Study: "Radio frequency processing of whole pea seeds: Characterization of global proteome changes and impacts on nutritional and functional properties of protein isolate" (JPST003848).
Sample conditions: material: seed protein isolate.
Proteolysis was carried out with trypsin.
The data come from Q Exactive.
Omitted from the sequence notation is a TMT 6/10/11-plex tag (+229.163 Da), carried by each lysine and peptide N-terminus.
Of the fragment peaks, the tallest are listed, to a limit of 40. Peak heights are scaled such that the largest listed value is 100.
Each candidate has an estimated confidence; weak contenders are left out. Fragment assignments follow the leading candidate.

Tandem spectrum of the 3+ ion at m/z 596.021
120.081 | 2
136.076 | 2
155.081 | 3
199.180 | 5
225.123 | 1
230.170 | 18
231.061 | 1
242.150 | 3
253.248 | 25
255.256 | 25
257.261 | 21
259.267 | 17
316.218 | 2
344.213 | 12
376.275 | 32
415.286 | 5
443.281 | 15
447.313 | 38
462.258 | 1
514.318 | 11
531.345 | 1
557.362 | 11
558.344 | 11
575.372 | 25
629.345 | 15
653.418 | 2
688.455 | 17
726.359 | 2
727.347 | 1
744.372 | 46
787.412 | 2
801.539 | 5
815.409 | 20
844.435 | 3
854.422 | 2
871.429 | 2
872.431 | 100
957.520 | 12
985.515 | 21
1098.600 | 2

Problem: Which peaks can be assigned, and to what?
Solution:
376.275 y1+ +K
447.313 y2+ +A
575.372 y3+ +Q
688.455 y4+ +L
801.539 y5+ +I
344.213 b1+ +N
443.281 b2+ +V
514.318 b3+ +A
629.345 b4+ +D
744.372 b5+ +D
815.409 b6+ +A
872.431 b7+ +G
985.515 b8+ +I
1098.600 b9+ +I
557.362 y3-H2O+
558.344 y3-NH3+
726.359 b5-H2O+
727.347 b5-NH3+
854.422 b7-H2O+
316.218 a1+
415.286 a2+
787.412 a6+
844.435 a7+
957.520 a8+
231.061 int(DD)
242.150 int(LQ)
230.170 intact tag

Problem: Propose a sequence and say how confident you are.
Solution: NVADDAGIILQAK - very high

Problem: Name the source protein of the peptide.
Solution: Prefoldin subunit 5 (KIW84_066300, A0A9D4WFD6, Pisum sativum), residues 132 to 144.

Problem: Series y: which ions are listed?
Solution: y1, y2, y3, y4 and y5.

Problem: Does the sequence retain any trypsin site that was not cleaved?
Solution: None present.